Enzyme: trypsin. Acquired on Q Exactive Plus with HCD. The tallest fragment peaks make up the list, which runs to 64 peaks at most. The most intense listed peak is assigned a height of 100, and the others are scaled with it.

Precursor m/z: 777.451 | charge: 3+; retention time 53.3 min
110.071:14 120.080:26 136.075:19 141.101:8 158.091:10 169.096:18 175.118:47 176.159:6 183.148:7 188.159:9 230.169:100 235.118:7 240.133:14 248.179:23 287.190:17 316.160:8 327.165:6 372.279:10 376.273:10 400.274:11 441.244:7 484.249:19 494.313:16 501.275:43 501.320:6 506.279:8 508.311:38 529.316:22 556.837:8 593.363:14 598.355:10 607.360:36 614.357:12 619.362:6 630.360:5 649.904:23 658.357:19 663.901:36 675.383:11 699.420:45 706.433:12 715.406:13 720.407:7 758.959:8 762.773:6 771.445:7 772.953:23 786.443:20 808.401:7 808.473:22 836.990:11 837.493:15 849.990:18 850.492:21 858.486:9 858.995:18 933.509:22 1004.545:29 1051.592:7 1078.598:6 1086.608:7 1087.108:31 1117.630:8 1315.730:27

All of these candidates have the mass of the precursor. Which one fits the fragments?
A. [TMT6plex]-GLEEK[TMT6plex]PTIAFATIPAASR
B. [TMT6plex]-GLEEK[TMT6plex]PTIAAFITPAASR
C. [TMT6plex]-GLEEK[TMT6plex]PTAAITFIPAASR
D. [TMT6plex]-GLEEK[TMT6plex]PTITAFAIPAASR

[TMT6plex]-GLEEK[TMT6plex]PTIAFATIPAASR (A). b and y ions matched in the spectrum: 22 for A, 18 for B, 14 for C and 16 for D.

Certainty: very strong
Fragment annotation: 120.080 -> Imm-F, 141.101 -> int PA-28, 158.091 -> y1-17, 169.096 -> int PA, 175.118 -> y1, 230.169 -> intact tag, 240.133 -> int PAA, 287.190 -> b1, 316.160 -> y3-17, 327.165 -> int PAAS, 372.279 -> a2, 400.274 -> b2, 484.249 -> y5-17, 501.275 -> y5, 501.320 -> a3, 508.311 -> b5(2+), 529.316 -> b3, 556.837 -> b6(2+), 598.355 -> b7-18(2+), 607.360 -> b7(2+), 614.357 -> y6, 630.360 -> a4, 658.357 -> b4, 663.901 -> b8(2+), 699.420 -> b9(2+), 715.406 -> y7, 771.445 -> precursor-18(3+), 772.953 -> b10(2+), 786.443 -> y8, 808.473 -> b11(2+), 836.990 -> y14(2+), 837.493 -> y14(2+) 13C, 849.990 -> b12-18(2+), 850.492 -> b12-18(2+) 13C, 858.995 -> b12(2+), 933.509 -> y9, 1004.545 -> y10, 1117.630 -> y11, 1315.730 -> y13